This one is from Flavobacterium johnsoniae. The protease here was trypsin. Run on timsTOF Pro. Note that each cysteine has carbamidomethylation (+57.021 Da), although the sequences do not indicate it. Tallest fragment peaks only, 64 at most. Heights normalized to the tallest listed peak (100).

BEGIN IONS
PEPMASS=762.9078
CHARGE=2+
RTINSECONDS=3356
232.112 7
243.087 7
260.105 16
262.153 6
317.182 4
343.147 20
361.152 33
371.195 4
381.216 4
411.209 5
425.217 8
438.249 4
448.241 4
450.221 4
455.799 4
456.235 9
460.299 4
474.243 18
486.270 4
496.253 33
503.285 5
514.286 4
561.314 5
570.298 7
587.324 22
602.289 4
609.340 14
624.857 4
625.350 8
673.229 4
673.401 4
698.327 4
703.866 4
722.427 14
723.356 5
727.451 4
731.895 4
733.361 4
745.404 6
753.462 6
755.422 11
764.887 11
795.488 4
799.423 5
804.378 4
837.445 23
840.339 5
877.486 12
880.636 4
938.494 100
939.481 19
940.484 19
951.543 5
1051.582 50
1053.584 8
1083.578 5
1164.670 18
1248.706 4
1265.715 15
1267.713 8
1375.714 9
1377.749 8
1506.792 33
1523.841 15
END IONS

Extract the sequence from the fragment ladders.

With a charge of 2+, the precursor at m/z 762.9078 amounts to 1523.801 Da as a neutral molecule.

We read the y series from the C-terminus, starting from water plus a proton (19.018):
y2 262.153: +243.135 = a gap that could be D + K, or R + S
y3 425.217: +163.064 = Y
y4 496.253: +71.036 = A
y5 609.340: +113.087 = L/I
y6 722.427: +113.087 = L/I
y7 837.445: +115.018 = D
y8 938.494: +101.049 = T
y9 1051.582: +113.088 = L/I
y10 1164.670: +113.088 = L/I
y11 1265.715: +101.045 = T
MH+ exceeds the last y ion by 259.09, corresponding to a gap that could be C(+57.02) + V, or M + Q

b fragments, read from the N-terminus, starting with one proton (1.007):
b2 260.105: +259.098 = a gap that could be C(+57.02) + V, or M + Q
b3 361.152: +101.047 = T
b4 474.243: +113.091 = L/I
b5 587.324: +113.081 = L/I

From these steps alone: [gap 259.098]TLLTDLLAY[gap 243.135]. Read L as L or I.

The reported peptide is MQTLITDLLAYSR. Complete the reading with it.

Gap 259.098 -> MQ (259.099)
Gap 243.135 -> SR (243.133)
Calculated mass 1523.802 Da; observed 1523.801 Da.

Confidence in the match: 0.99
Fragment annotation: 938.494 is y8, 1051.582 is y9, 361.152 is b3, 496.253 is y4, 837.445 is y7, 587.324 is b5, 343.147 is b3-18, 1164.670 is y10, 474.243 is b4, 260.105 is b2, 1265.715 is y11, 609.340 is y5, 722.427 is y6, 456.235 is b4-18, 425.217 is y3, 232.112 is a2, 570.298 is b5-17, 262.153 is y2, 1083.578 is b10-17, 624.857 is y11-17^2+, 1248.706 is y11-17